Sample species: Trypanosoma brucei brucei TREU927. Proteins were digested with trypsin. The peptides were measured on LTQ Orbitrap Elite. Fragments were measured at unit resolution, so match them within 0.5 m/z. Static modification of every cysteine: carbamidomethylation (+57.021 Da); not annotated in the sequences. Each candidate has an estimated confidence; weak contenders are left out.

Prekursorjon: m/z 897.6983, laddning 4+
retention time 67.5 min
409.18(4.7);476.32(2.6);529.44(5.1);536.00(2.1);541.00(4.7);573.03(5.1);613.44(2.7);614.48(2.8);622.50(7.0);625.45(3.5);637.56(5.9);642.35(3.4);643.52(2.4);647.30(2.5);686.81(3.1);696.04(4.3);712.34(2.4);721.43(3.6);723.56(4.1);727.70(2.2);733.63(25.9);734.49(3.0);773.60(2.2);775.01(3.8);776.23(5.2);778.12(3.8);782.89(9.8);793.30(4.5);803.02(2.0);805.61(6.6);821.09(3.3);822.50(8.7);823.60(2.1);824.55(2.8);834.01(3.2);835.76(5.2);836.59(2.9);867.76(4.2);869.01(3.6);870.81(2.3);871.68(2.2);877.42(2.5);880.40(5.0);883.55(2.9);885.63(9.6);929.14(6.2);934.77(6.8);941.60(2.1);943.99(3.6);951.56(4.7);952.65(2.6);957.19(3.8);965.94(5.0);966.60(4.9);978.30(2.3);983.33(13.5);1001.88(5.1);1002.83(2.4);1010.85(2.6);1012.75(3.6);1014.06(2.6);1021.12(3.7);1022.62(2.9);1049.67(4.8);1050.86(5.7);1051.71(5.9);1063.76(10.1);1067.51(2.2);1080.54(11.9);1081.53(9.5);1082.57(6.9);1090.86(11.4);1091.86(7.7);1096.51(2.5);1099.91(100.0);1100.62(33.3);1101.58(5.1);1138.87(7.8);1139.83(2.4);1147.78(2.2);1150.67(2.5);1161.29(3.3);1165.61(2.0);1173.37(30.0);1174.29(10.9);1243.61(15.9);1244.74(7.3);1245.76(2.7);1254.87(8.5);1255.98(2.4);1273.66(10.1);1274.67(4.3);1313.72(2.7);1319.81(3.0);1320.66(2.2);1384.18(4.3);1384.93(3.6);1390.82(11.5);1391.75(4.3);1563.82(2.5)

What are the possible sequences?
{"RFQQYVEEYFPVAEHTHLTYDEYLQLLR": "99%"}

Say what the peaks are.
{"y(18) 2+": 1099.91, "b(26) 3+": 1100.62, "y(19) 2+": 1173.37, "y(18) 3+": 733.63, "b(9)": 1243.61, "b(8)": 1080.54, "b(10)": 1390.82, "y(18)-H2O 2+": 1090.86, "y(19) 3+ or y(12) 2+": 782.89, "b(6)": 822.50, "y(20) 2+": 1254.87, "b(9) isotope": 1244.74, "y(6)": 805.61, "y(4)": 529.44, "y(8)": 1049.67, "b(7)": 951.56, "b(10) isotope": 1391.75, "b(5)": 723.56, "y(5)-NH3": 625.45, "y(10)": 1313.72, "b(7) isotope": 952.65, "y(12)": 1563.82, "b(6) isotope": 823.60}

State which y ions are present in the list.
y4, y6, y8, y10, y12, y18, y19 and y20.

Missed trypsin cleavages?
The missed-cleavage count is 1, with no cut after R1.

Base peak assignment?
m/z 1099.91: y(18) 2+, the last 18 residues (PVAEHTHLTYDEYLQLLR), charge 2+.

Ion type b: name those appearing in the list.
b5, b6, b7, b8, b9, b10 and b26.